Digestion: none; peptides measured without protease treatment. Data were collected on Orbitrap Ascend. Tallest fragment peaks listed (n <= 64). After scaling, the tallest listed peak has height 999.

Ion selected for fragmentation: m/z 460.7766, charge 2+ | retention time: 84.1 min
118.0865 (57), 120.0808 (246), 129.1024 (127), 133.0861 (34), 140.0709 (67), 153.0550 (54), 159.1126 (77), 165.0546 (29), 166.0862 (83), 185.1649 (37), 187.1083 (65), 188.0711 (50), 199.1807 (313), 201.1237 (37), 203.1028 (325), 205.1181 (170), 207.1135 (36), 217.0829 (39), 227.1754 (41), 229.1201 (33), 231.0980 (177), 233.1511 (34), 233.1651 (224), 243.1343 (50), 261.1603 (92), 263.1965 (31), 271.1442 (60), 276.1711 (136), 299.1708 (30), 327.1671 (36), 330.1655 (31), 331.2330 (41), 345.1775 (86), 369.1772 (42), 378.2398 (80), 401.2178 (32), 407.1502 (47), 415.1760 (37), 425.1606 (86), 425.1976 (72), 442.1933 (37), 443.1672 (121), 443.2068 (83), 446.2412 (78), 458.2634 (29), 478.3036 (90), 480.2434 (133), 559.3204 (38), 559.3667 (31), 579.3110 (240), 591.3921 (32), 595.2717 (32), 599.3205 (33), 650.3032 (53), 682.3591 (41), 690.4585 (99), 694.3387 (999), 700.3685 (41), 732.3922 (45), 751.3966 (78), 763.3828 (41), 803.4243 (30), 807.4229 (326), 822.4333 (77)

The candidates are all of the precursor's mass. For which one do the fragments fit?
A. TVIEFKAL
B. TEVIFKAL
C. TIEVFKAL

The answer is TEVIFKAL, option B. Ion types: b and y; matched: 3 for A, 6 for B and 2 for C.

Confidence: 95%
Annotation:
331.2330 → y3
478.3036 → y4
591.3921 → y5
690.4585 → y6
231.0980 → b2
330.1655 → b3
203.1028 → a2
120.0808 → imm. F